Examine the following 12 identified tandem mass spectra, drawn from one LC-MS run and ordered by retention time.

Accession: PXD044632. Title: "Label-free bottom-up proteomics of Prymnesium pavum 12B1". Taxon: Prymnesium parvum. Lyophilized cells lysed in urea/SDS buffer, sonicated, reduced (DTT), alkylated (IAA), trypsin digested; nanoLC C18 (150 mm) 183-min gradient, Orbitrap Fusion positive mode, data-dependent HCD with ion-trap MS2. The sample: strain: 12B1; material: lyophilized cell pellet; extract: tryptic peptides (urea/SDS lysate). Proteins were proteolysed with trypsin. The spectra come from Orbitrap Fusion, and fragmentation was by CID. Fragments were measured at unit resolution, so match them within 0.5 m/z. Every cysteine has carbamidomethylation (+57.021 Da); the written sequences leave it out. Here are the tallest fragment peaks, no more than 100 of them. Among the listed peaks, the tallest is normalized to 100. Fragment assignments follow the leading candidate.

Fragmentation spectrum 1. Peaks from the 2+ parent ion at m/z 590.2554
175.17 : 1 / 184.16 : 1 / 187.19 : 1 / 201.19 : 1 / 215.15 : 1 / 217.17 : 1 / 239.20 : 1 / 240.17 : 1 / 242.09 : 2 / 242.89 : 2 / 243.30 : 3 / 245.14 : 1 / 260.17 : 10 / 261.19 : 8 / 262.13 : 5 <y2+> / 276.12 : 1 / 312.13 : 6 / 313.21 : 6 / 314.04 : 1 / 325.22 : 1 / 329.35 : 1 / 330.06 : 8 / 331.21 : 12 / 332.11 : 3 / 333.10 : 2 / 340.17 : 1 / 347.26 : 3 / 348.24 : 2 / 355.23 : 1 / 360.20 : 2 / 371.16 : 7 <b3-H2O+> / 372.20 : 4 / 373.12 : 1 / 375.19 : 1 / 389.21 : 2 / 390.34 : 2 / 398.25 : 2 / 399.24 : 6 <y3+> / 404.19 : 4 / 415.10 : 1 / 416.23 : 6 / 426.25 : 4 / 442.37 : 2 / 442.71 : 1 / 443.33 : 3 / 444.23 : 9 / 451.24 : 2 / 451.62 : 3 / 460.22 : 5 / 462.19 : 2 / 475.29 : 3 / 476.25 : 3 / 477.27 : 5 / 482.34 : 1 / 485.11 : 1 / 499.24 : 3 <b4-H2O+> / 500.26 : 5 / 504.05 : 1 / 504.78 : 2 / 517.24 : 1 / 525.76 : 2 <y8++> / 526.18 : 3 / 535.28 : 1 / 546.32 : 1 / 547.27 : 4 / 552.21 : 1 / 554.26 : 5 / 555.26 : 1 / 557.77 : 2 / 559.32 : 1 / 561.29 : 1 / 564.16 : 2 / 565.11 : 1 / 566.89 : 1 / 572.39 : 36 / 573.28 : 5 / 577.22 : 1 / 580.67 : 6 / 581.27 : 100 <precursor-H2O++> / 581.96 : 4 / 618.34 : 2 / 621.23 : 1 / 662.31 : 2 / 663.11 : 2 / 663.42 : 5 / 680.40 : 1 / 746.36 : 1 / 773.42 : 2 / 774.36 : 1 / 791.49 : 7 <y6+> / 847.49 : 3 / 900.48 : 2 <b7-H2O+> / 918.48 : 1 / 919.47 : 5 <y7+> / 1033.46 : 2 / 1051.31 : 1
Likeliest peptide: EMQQYTHDK (confidence 99%)
Mods: none
Formula: C49H74N14O18S
Bonds covered: 5 of 8
Residues the ladder does not order: Q4-T6, D8-K9

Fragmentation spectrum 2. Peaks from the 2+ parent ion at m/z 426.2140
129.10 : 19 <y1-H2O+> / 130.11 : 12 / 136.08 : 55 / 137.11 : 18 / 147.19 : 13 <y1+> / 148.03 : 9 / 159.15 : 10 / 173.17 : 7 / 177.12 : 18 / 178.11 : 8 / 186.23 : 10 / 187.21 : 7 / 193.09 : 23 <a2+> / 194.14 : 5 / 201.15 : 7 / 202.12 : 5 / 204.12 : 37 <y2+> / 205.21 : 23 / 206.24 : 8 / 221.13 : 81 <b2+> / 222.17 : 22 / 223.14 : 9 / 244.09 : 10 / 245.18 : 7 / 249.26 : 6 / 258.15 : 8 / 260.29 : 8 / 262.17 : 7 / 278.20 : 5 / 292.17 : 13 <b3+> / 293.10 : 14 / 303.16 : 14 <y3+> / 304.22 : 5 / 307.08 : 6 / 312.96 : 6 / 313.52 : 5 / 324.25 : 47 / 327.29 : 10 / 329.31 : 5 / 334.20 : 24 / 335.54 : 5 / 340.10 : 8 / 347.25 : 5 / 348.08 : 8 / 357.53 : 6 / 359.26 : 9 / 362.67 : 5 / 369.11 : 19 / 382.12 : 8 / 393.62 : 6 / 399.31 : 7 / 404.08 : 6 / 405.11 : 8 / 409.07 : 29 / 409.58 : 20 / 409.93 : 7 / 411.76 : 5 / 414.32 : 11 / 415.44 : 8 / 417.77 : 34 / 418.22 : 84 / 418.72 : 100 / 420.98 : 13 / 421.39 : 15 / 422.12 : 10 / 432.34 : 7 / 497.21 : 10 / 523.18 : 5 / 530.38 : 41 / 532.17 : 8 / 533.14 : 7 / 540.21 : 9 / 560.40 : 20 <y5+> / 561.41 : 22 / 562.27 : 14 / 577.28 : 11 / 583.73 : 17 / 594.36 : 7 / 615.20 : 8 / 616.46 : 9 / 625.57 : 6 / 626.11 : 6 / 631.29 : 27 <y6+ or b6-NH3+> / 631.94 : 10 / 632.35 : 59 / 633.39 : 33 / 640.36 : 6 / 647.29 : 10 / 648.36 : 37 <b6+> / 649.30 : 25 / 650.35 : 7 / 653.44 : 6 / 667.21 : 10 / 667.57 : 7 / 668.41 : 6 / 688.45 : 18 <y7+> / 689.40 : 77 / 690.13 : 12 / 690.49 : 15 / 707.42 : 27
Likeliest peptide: YGAEQVGK (confidence 99%)
Mods: none
Formula: C37H58N10O13
Bonds covered: 6 of 7
Residues the ladder does not order: E4-Q5

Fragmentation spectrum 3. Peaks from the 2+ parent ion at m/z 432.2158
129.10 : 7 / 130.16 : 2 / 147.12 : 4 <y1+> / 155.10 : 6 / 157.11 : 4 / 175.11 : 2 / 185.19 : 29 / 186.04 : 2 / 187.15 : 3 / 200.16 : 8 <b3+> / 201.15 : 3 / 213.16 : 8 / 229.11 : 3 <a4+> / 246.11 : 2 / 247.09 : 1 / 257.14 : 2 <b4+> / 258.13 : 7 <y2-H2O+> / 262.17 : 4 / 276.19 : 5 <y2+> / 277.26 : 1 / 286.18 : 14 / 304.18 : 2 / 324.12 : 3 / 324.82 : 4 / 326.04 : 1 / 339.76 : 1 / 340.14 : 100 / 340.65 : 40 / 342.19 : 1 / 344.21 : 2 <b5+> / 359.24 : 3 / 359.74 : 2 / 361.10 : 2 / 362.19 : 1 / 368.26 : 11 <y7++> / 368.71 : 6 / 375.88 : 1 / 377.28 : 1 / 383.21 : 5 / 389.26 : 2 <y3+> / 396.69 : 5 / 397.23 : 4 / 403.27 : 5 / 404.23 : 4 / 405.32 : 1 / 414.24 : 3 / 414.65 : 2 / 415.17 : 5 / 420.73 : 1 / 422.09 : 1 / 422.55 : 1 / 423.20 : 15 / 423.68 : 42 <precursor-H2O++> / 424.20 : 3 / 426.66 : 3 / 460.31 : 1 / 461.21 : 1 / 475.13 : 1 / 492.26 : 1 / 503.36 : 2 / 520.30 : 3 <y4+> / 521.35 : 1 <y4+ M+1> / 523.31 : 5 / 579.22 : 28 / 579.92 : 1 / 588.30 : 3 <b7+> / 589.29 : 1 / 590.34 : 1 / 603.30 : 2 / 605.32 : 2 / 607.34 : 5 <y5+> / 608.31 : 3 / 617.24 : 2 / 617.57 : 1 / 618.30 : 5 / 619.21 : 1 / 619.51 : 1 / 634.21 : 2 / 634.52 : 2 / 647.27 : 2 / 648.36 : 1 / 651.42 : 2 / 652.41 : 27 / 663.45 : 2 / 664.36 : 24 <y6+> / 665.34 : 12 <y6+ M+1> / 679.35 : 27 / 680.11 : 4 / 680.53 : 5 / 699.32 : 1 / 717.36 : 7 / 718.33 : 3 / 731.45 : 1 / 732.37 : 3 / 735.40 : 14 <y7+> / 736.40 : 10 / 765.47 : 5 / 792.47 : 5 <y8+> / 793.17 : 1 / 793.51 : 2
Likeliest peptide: AGAGSMIEK (confidence 99%)
Mods: none
Formula: C35H62N10O13S
Bonds covered: 8 of 8
Residues the ladder does not order: none

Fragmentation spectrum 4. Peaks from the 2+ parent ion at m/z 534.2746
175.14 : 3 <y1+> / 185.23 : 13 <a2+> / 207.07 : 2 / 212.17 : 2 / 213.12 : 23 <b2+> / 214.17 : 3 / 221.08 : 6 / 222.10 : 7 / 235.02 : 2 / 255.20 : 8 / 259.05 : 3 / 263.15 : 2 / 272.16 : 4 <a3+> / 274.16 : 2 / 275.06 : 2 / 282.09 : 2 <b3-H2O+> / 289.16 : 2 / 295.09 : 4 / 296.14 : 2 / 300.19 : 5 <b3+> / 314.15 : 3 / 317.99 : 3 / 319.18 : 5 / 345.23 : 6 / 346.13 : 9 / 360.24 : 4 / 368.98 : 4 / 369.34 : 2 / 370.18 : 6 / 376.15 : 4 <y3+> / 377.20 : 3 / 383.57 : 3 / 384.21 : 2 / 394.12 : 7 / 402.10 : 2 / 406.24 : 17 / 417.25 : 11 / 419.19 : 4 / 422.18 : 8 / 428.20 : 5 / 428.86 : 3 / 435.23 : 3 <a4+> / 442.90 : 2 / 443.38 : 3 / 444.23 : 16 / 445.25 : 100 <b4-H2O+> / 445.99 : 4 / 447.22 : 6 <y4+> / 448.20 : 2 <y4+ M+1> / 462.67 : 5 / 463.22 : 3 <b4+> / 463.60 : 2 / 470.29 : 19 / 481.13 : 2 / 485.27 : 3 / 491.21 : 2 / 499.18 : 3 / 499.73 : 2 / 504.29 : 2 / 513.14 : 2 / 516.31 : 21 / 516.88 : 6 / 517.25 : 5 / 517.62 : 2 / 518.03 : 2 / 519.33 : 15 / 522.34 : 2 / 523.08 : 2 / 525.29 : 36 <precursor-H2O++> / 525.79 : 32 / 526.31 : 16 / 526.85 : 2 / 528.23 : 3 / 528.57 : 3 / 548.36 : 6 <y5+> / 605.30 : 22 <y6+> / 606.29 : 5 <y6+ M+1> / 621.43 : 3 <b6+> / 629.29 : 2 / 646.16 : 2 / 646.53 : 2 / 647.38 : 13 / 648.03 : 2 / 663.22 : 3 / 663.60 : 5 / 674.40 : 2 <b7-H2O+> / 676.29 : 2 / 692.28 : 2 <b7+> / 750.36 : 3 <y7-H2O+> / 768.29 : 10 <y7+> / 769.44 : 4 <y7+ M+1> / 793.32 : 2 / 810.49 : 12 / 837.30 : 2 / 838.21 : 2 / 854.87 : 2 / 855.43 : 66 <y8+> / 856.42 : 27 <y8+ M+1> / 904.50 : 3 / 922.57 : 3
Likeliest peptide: IVSYGTANSR (confidence 98%)
Mods: none
Formula: C45H74N14O16
Bonds covered: 7 of 9
Residues the ladder does not order: I1-V2, N8-S9

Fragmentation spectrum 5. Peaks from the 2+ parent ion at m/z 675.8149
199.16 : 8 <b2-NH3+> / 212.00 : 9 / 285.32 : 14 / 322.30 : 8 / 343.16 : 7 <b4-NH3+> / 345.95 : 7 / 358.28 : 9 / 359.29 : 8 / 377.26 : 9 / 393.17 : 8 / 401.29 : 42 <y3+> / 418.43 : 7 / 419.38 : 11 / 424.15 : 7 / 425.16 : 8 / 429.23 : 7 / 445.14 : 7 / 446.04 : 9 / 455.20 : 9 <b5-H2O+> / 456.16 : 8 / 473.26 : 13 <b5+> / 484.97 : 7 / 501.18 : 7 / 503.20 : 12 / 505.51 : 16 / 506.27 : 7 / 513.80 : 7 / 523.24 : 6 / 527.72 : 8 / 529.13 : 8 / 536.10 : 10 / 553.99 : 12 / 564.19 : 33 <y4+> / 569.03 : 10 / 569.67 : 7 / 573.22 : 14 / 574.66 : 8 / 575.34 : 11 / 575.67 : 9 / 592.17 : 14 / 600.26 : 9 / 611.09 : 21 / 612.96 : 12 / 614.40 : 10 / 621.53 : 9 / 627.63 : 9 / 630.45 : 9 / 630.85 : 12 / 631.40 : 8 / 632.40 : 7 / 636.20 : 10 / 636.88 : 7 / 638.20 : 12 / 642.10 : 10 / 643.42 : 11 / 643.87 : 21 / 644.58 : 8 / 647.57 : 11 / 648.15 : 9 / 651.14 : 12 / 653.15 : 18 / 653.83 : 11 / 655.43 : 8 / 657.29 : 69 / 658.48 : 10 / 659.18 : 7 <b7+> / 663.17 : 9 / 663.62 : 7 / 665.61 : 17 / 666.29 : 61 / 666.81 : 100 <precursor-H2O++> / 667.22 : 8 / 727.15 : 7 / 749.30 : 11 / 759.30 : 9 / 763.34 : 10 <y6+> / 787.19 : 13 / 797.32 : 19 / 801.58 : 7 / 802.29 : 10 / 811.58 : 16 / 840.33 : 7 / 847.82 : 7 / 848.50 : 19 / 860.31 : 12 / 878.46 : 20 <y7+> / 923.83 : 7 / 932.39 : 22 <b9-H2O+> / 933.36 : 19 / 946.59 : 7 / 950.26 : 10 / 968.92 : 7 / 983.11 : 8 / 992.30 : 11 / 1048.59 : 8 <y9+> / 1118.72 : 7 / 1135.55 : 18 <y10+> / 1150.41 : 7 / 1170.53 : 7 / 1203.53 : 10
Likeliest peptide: NTSGLDAQYPER (confidence 99%)
Mods: none
Formula: C56H87N17O22
Bonds covered: 7 of 11
Residues the ladder does not order: N1-T2, G4-L5, P10-R12

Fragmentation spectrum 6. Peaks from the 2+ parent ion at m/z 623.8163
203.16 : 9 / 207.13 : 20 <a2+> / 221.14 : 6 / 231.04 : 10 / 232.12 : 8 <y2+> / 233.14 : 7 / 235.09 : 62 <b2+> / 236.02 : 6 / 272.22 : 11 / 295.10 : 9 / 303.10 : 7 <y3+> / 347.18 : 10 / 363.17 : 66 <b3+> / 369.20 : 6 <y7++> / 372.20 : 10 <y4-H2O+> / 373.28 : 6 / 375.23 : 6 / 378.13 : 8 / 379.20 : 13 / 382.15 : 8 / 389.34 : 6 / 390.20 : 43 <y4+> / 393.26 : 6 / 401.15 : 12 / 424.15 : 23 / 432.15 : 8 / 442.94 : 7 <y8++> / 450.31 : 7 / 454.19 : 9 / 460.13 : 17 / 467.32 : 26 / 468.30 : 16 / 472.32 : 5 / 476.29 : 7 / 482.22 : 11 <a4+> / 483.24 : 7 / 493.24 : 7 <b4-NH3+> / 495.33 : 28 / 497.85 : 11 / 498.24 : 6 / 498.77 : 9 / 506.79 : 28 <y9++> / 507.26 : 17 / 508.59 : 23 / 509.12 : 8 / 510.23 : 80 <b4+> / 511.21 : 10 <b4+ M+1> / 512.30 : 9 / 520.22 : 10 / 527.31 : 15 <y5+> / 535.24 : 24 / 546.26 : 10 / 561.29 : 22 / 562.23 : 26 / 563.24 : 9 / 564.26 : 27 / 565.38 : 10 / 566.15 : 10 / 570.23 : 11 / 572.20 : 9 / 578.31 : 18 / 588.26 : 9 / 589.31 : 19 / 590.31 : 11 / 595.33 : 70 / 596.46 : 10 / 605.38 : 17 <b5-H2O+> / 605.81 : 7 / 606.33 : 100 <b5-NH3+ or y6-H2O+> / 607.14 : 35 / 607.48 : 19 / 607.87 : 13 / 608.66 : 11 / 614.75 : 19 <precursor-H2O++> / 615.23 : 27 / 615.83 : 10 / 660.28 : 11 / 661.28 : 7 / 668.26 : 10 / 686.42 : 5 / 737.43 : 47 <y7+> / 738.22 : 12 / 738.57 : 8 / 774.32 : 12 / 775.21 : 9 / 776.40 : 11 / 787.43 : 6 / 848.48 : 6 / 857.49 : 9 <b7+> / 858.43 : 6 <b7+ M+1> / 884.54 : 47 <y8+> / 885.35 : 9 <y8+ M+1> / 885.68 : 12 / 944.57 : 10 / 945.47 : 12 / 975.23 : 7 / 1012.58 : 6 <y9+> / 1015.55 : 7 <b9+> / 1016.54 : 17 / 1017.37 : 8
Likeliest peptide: YAQFIPHSAGR (confidence 99%)
Mods: none
Formula: C57H83N17O15
Bonds covered: 7 of 10
Residues the ladder does not order: Y1-A2, I5-P6, G10-R11

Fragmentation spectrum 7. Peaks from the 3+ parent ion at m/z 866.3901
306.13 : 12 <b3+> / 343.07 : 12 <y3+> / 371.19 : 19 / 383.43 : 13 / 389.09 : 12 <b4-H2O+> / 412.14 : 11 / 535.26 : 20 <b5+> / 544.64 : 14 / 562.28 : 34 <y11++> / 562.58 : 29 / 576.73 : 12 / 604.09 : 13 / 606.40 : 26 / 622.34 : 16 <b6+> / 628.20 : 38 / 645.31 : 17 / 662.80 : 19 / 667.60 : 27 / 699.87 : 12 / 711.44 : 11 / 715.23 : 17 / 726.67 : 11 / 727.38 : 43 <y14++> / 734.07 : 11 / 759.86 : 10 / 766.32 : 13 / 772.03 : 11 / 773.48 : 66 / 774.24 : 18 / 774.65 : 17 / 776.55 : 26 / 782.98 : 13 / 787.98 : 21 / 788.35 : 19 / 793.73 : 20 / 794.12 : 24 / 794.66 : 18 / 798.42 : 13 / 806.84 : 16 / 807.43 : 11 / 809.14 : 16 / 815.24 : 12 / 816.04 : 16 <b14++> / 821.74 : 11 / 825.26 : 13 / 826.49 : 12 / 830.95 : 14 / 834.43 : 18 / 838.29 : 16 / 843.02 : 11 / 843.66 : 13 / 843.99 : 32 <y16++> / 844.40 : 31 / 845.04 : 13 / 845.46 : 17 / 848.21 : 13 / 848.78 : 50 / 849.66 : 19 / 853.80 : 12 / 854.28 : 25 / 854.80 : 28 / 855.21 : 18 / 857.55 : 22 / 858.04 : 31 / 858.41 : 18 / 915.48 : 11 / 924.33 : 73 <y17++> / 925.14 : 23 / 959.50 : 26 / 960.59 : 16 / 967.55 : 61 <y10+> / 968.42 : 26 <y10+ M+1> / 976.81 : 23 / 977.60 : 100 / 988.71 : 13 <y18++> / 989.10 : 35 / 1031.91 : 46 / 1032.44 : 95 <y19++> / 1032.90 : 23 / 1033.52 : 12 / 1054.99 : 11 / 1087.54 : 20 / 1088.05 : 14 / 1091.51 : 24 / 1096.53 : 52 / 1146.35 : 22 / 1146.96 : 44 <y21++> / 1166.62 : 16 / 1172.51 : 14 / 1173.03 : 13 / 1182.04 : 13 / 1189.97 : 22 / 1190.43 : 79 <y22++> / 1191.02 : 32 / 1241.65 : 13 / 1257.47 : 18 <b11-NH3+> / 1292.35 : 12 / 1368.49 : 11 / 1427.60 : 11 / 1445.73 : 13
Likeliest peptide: SMSTQSECAYELSRPNGGVAEAPR (confidence 99%)
Mods: only the fixed ones
Formula: C105H169N33O40S2
Bonds covered: 10 of 23
Residues the ladder does not order: S1-M2, T4-Q5, A9-Y10, E11-S13, P15-E21, A22-R24

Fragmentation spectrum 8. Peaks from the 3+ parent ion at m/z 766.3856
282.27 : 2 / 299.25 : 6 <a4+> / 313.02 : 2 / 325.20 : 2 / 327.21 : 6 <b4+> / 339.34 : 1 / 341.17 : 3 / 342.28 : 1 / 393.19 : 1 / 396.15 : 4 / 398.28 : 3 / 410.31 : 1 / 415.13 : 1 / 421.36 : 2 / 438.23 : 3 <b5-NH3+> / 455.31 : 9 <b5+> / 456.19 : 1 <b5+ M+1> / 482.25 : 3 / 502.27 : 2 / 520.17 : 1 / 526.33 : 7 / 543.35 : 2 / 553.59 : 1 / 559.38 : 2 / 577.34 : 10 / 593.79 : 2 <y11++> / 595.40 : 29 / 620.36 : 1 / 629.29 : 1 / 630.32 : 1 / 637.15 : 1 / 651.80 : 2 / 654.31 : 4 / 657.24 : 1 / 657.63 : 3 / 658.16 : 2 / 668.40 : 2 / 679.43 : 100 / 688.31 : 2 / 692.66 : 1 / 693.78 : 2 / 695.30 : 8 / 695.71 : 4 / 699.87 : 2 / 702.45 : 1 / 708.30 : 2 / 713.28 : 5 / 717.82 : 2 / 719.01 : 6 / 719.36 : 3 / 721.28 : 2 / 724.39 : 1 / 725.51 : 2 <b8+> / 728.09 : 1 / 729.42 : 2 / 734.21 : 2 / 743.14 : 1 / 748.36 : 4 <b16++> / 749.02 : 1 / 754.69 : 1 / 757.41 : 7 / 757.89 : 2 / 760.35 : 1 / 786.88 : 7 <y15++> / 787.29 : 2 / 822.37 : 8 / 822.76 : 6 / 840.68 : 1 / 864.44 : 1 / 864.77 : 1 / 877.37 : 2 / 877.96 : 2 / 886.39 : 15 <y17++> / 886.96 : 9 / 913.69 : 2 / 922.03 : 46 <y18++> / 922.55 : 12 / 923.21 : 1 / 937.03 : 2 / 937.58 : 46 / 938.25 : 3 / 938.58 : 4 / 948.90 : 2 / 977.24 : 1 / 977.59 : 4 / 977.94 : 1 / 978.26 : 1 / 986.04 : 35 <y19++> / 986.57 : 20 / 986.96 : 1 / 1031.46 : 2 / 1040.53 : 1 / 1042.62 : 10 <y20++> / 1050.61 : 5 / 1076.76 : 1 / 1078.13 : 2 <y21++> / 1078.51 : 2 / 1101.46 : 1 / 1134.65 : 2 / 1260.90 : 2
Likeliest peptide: AAALQAQADAEAANQAMKPAVEK (confidence 99%)
Mods: none
Formula: C96H161N29O34S
Bonds covered: 8 of 22
Residues the ladder does not order: Q7-A8, D9-A12, A13-A16, M17-K23

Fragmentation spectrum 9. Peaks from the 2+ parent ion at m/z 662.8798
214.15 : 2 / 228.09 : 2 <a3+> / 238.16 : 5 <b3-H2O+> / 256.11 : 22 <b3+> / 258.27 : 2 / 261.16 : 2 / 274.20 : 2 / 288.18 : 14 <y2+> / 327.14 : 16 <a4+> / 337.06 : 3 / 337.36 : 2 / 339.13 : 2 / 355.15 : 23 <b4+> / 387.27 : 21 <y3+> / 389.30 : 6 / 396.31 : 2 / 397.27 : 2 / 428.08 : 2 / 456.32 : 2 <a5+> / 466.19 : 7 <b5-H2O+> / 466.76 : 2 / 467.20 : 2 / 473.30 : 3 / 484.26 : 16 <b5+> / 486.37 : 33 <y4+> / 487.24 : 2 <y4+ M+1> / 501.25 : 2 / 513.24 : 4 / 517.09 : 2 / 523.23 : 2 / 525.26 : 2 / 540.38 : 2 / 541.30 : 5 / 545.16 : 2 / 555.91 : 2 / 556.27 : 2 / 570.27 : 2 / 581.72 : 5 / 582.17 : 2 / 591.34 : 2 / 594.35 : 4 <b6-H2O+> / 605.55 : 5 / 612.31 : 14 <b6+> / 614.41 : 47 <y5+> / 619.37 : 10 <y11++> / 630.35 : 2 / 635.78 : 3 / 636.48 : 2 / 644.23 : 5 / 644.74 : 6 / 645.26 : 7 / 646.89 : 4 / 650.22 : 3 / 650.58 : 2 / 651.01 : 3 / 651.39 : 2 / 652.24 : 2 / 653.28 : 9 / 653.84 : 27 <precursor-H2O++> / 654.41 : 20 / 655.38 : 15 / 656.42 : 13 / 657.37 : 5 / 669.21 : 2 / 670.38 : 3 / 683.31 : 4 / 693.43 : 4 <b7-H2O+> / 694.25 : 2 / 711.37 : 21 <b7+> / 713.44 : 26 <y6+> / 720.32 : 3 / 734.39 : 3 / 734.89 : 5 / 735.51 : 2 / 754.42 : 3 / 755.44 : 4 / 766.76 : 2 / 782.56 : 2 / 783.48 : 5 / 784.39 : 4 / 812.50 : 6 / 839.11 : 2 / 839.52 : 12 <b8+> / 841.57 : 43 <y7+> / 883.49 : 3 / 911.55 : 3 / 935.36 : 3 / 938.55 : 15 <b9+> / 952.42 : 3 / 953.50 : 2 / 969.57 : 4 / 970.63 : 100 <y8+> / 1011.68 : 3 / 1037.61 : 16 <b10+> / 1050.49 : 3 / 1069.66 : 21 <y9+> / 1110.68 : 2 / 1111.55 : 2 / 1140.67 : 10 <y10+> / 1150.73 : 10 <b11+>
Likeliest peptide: SPAVEQVQVVLR (confidence 99%)
Mods: none
Formula: C58H101N17O18
Bonds covered: 11 of 11
Residues the ladder does not order: none

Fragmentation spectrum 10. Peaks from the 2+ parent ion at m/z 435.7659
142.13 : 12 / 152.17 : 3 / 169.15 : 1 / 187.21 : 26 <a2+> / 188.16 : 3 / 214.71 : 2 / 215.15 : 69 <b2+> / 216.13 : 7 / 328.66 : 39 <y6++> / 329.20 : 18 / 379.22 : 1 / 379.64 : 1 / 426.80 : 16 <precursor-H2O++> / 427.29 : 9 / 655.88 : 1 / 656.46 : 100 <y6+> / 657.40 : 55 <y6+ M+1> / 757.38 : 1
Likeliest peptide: ITPADLLK (confidence 90%)
Mods: none
Formula: C40H71N9O12
Bonds covered: 1 of 7
Residues the ladder does not order: I1-T2, P3-K8

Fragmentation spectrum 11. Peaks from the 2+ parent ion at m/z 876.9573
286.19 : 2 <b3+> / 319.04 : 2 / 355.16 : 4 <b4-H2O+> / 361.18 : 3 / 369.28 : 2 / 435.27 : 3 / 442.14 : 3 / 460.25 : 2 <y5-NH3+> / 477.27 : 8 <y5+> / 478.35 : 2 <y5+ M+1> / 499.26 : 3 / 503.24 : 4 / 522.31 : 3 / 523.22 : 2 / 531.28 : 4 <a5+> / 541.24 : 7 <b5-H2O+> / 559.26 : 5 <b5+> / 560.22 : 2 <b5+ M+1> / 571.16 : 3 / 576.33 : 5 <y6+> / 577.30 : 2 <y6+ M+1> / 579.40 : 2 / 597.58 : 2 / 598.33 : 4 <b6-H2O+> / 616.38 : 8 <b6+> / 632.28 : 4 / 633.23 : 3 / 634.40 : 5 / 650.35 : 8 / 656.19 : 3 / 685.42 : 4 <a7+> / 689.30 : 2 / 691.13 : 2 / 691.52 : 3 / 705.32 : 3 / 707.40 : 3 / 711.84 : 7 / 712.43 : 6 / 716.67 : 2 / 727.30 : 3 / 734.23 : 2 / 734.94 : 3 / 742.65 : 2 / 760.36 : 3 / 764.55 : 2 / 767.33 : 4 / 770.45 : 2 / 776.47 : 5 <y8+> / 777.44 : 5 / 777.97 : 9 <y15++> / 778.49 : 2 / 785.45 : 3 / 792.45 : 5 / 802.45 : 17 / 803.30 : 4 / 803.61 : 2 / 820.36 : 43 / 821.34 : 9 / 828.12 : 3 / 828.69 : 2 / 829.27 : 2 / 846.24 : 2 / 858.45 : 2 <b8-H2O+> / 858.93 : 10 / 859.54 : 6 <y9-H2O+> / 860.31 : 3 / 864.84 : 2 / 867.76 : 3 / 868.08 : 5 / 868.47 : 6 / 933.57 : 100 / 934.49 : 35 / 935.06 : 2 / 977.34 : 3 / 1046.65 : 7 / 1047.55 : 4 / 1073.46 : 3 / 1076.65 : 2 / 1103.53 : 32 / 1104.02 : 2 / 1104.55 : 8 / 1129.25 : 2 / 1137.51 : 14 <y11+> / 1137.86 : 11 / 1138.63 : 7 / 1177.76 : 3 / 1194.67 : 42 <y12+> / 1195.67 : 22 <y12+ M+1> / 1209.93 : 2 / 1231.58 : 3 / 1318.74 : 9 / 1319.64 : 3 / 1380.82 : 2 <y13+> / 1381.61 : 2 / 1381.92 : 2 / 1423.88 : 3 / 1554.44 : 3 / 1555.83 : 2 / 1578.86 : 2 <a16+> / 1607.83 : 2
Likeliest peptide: VVSSWGPYTSIVGTATK (confidence 99%)
Mods: none
Formula: C80H125N19O25
Bonds covered: 8 of 16
Residues the ladder does not order: P7-T9, S10-I11, G13-K17

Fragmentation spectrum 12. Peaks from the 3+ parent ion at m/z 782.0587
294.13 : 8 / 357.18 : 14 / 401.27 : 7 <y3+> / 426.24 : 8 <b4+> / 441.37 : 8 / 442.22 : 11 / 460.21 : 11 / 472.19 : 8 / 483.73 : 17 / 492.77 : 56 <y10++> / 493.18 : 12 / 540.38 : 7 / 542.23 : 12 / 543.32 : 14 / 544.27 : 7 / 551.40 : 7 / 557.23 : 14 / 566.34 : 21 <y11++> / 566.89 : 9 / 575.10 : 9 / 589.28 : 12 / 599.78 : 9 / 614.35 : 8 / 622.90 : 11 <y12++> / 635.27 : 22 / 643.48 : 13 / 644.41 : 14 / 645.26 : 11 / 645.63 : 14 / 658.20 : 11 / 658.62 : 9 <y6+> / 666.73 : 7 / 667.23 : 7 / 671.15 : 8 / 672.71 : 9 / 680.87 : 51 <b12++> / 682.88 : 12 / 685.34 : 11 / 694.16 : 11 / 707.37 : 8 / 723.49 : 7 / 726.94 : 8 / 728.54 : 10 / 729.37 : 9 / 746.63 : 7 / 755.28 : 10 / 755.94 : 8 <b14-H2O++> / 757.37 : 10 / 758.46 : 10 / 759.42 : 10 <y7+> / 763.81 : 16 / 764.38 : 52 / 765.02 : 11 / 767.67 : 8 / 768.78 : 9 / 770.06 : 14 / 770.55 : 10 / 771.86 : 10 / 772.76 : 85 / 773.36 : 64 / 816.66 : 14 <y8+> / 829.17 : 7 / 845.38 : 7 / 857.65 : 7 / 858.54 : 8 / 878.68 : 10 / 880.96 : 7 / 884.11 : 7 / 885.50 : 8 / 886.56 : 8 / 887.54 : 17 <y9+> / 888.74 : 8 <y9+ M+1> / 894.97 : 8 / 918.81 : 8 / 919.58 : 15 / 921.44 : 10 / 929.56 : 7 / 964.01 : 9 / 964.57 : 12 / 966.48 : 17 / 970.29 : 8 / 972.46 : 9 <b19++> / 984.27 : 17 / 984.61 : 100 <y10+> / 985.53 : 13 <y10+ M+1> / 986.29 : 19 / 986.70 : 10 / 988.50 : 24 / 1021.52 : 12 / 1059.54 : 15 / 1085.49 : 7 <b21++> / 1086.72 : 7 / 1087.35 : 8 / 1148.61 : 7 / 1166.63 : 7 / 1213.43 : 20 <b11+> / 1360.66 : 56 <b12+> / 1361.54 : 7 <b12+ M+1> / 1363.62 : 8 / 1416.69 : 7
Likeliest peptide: CAPPHASTDYLFPAGTGSLLLR (confidence 90%)
Mods: only the fixed ones
Formula: C105H162N28O31S
Bonds covered: 10 of 21
Residues the ladder does not order: C1-P4, H5-Y10, G17-L19